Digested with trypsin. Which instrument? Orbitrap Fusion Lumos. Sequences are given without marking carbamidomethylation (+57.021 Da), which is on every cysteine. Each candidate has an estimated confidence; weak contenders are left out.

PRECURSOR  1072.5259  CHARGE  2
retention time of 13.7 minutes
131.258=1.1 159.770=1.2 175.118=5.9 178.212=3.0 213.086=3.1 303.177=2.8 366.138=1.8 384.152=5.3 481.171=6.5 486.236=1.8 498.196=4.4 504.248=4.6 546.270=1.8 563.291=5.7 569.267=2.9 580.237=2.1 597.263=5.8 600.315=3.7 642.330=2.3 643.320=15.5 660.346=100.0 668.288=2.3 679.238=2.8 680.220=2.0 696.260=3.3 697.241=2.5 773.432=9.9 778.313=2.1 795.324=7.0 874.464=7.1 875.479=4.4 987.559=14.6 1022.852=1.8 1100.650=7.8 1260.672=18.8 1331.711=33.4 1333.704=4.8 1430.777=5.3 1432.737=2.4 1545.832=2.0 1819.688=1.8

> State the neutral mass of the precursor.
Mass (neutral) 2143.037 Da, computed as (m/z − 1.00728) × 2.

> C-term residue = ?
Arginine (R).

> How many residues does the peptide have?
A total of 19 residues.

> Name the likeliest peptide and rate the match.
ESPDGNNVACILTLPPYQR, probability 99%

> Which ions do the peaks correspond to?
ion	m/z
y1	175.12
int(PD)	213.09
y2	303.18
int(PDGN)	384.15
int(PPYQ)	486.24
int(PDGNN)	498.20
y4-NH3	546.27
y4	563.29
int(PDGNNV)	597.26
y5-NH3	643.32
y5	660.35
b7-H2O	696.26
b7-NH3	697.24
y6	773.43
b8-H2O	795.32
y8	987.56
y9	1100.65
y10	1260.67
y11	1331.71
y12	1430.78

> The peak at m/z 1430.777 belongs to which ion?
The annotation at m/z 1430.777 is y12, which stands for the last 12 residues (VACILTLPPYQR), charge 1+.